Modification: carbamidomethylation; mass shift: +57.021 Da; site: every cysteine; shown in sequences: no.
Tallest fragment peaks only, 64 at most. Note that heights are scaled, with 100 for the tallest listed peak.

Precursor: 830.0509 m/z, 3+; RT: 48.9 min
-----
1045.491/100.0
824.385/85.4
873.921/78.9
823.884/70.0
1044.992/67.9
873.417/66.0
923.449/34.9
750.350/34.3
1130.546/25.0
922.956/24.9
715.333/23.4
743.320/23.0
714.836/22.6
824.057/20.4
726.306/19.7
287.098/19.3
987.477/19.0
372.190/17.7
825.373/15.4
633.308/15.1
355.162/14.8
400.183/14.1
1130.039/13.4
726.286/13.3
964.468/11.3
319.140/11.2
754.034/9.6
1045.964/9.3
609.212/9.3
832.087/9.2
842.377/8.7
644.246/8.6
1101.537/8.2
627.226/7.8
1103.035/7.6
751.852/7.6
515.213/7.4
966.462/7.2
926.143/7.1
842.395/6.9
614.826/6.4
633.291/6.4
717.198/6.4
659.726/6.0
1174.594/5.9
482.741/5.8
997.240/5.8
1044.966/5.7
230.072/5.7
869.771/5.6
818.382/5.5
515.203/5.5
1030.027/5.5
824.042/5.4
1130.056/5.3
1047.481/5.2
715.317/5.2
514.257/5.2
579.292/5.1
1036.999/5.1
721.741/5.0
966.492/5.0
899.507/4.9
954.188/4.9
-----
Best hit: DNGIDEVVFAYSDVPHAEVM(ox)HK
Posterior probability: 98%
PTMs: oxidation on M20; Chemical formula: C109H162N28O37S; Monoisotopic mass: 2487.1376 Da; Precursor error: -2.7 ppm; Share of listed intensity explained: 78%; Cleavages seen: 11 of 21; From protein: GTPase (NEF87_004676, A0ABY6I0P9); Position in protein: 80-101
Labelled peaks: [(964.468, "y8"), (482.741, "y8(2+)"), (633.308, "y11(2+) +SDV"), (714.836, "y12(2+) +Y"), (750.350, "y13(2+) +A"), (823.884, "y14(2+) +F"), (873.417, "y15(2+) +V"), (922.956, "y16(2+) +V"), (987.477, "y17(2+) +E"), (1044.992, "y18(2+) +D"), (1101.537, "y19(2+) +I"), (1130.039, "y20(2+) +G"), (287.098, "b3 +DNG"), (400.183, "b4 +I"), (515.213, "b5 +D"), (644.246, "b6 +E"), (743.320, "b7 +V"), (842.395, "b8 +V"), (627.226, "b6-NH3"), (726.286, "b7-NH3"), (825.373, "b8-NH3"), (372.190, "a4"), (824.057, "p-H2O(3+)"), (824.385, "p-NH3(3+)"), (715.333, "y12(2+) isotope"), (873.921, "y15(2+) isotope"), (923.449, "y16(2+) isotope"), (1045.491, "y18(2+) isotope"), (1130.546, "y20(2+) isotope")]

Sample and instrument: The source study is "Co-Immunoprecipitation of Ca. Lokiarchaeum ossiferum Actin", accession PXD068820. The sample derives from Candidatus Lokiarchaeum ossiferum. The sample: material: formaldehyde-crosslinked cell lysate; treatment: anti-Lokiactin antibody pull-down; extract: immunoprecipitation, on-bead digest. Protein digestion was performed with trypsin. Measurements were performed with timsTOF HT as the instrument.